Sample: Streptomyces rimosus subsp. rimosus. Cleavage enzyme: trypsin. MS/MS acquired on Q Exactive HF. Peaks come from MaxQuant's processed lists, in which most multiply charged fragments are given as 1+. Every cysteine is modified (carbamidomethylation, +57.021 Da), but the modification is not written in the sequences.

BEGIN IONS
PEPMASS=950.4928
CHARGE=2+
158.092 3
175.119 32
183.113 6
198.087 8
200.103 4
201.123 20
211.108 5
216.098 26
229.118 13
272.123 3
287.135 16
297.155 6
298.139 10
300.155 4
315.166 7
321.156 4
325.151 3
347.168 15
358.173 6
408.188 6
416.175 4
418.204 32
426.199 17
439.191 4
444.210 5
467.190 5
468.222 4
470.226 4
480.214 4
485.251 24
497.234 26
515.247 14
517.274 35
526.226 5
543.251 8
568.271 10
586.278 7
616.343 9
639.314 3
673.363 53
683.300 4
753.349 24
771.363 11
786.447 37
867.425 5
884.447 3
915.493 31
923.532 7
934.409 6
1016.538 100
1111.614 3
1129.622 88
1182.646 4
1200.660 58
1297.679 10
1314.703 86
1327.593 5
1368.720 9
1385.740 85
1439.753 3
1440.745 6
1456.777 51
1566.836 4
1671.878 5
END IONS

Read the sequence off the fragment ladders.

With a charge of 2+, the precursor at m/z 950.4928 amounts to 1898.971 Da as a neutral molecule.

y series, C-terminal residue first, counted from water plus a proton (19.018):
y1 175.119: +156.101 = R
y3 347.168: +172.049 = a gap that may be D + G (this step gives no order)
y4 418.204: +71.036 = A
y5 517.274: +99.070 = V
y6 616.343: +99.069 = V
y7 673.363: +57.020 = G
y8 786.447: +113.084 = L/I
y9 915.493: +129.046 = E
y10 1016.538: +101.045 = T
y11 1129.622: +113.084 = L/I
y12 1200.660: +71.038 = A
y13 1314.703: +114.043 = N
y14 1385.740: +71.037 = A
y15 1456.777: +71.037 = A
y17 1671.878: +215.101 = a gap that may be N + T, or Q + S (this step gives no order)
Gap from the last y ion to MH+: 228.10 = a gap that may be D + L/I, or E + V, or M + P, or N + N (this step gives no order)

b ions in order from the N-terminus, measured from a proton (1.007):
b2 229.118: +228.111 = a gap that may be D + L/I, or E + V, or M + P (this step gives no order)
b4 444.210: +215.092 = a gap that may be N + T, or Q + S (this step gives no order)
b5 515.247: +71.037 = A
b6 586.278: +71.031 = A
b8 771.363: +185.085 = a gap that may be A + N, or G + Q (this step gives no order)
b9 884.447: +113.084 = L/I

Result: [228.111][215.092]AANALTELGVVA[172.049]R, incomplete where a mass is shown. L is written for L/I.

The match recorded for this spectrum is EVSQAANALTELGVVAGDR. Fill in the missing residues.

EV weighs 228.111, for the gap of 228.111.
SQ weighs 215.091, for the gap of 215.092.
GD weighs 172.048, for the gap of 172.049.
The peptide's calculated mass is 1898.970 Da.

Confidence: 99%
Explained peaks: 1016.538 [y10], 1129.622 [y11], 1314.703 [y13], 1385.740 [y14], 1200.660 [y12], 673.363 [y7], 1456.777 [y15], 786.447 [y8], 517.274 [y5], 418.204 [y4], 175.119 [y1], 915.493 [y9], 216.098 [SQ internal], 497.234 [b5-H2O], 753.349 [b8-H2O], 201.123 [a2], 426.199 [b4-H2O], 287.135 [SQA internal], 347.168 [y3], 515.247 [b5], 229.118 [b2], 771.363 [b8], 298.139 [b3-H2O], 568.271 [b6-H2O], 1297.679 [y13-NH3], 1368.720 [y14-NH3], 616.343 [y6], 198.087 [SQ-H2O internal], 586.278 [b6], 315.166 [VSQ internal], 297.155 [VSQ-H2O internal], 358.173 [SQAA internal], 1671.878 [y17], 444.210 [b4], 867.425 [b9-NH3], 211.108 [b2-H2O], 683.300 [b7-NH3], 1182.646 [y12-H2O], 300.155 [ELG internal], 1566.836 [y16-H2O], 200.103 [QA internal], 1111.614 [y11-H2O], 884.447 [b9], 1439.753 [y15-NH3], 158.092 [y1-NH3]